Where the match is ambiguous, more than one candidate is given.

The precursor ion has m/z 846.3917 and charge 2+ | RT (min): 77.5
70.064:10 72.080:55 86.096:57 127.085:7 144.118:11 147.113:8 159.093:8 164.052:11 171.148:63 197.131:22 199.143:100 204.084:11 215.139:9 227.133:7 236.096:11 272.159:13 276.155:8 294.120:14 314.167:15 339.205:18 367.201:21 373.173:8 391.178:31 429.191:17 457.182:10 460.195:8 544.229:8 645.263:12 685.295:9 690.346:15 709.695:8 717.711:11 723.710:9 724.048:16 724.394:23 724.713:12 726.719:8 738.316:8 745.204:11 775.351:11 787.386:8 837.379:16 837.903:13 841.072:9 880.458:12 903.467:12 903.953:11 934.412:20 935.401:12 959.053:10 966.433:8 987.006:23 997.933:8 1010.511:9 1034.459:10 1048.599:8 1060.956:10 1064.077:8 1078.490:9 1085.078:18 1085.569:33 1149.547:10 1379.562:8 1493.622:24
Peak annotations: 147.113 -> y1, 276.155 -> y2, 391.178 -> y3, 690.346 -> y5, 934.412 -> y7, 1493.622 -> y12, 199.143 -> b2, 314.167 -> b3, 429.191 -> b4, 544.229 -> b5, 645.263 -> b6, 373.173 -> y3-H2O, 738.316 -> y12-H2O++, 171.148 -> a2, 837.379 -> p-H2O++, 215.139 -> int TI, 72.080 -> Imm-V, 86.096 -> Imm-L/I, 159.093 -> Imm-W
Sequences that fit:
- VVDDDTIDEWLDEK, 99%
Formula: C73H110N16O30 | Calculated monoisotopic mass: 1690.7574 Da | Precursor mass error: +6.8 ppm | Intensity explained: 47% | Backbone bonds with an ion: 10 of 13 | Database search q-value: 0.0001 | Order not shown by the fragments: D8-E9, W10-L11

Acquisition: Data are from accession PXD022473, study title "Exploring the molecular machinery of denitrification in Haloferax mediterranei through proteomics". The material is from Haloferax mediterranei ATCC 33500. Digested with trypsin. Fragmentation method: CID.